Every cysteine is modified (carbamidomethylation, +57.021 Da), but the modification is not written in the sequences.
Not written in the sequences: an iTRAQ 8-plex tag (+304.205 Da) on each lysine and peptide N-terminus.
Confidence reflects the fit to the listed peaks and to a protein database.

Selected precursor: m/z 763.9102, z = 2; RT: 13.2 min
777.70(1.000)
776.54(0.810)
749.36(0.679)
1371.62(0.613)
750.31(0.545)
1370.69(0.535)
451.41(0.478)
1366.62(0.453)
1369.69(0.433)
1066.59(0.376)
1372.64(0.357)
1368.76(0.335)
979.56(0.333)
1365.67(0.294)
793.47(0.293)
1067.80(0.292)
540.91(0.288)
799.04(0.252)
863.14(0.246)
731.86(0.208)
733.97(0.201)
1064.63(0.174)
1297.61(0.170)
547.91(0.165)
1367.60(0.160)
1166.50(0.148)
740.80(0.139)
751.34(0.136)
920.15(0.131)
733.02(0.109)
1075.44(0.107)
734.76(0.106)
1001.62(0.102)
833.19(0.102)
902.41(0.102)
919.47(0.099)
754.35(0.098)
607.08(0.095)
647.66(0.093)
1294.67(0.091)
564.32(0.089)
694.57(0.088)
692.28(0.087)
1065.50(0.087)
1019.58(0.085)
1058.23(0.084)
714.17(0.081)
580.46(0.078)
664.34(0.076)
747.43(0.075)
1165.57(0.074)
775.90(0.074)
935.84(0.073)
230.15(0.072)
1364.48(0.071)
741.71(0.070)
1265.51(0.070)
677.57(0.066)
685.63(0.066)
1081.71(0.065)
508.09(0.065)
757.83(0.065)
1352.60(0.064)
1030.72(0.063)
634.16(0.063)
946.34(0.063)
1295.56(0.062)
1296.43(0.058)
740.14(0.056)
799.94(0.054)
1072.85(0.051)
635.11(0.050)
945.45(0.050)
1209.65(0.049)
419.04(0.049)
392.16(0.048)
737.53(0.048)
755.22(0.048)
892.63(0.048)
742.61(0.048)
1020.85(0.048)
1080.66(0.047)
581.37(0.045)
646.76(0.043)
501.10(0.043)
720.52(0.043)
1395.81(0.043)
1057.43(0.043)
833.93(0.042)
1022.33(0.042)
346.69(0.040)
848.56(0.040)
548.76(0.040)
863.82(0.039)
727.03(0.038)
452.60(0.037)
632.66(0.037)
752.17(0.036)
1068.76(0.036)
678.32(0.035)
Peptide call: GGEGEVSVFVSR
Estimated probability: 99%
Elemental formula: C59[13C]7H107N18[15N]O22
Monoisotopic mass: 1525.8043 Da
Precursor error: +1.0 ppm
Share of listed intensity explained: 14%
Precursor neutral mass: 1525.806 Da
Peak labels:
y9	979.56
y7	793.47
b5	733.97
b3	547.91
b9	1166.50
b7	920.15
b6	833.19
b7-H2O	902.41
y5	607.08
b8	1019.58
y11	1165.57
b10	1265.51
y4	508.09
b11	1352.60
b2	419.04
b3 13C	548.76

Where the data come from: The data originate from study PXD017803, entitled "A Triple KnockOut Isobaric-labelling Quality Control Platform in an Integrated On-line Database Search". Sample species: Saccharomyces cerevisiae. Proteins were subjected to digestion with trypsin. The method of fragmentation was CID. Low-resolution MS/MS; allow 0.5 m/z on fragment masses.